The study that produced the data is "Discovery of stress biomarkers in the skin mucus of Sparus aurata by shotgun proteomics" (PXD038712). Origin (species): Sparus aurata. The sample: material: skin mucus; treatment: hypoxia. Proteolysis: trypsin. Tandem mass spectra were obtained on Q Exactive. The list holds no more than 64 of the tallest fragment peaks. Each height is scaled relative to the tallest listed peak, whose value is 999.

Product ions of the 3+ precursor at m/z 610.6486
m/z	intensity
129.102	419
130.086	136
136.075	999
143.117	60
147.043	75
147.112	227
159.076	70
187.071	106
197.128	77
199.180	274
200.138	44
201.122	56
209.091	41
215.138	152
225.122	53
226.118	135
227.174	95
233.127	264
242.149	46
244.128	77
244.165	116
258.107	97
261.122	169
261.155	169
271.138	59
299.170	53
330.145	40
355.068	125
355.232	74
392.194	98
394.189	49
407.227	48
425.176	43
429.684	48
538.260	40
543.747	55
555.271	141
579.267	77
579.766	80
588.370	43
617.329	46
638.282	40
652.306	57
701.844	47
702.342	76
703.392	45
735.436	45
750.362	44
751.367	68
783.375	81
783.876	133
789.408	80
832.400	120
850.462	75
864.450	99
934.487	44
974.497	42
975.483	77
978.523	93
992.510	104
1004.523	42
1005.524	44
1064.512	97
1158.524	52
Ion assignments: {"y6": 617.329, "y8": 789.408, "b2": 187.071, "b3": 258.107, "a2": 159.076}
Proposed sequence: DAAVNGVVDSITANGVAKE, probability 0.60; or SLRQKTGDGTM[+15.9949]TYLNK picked at isotope +1, probability 0.10
The evidence is split between these peptides.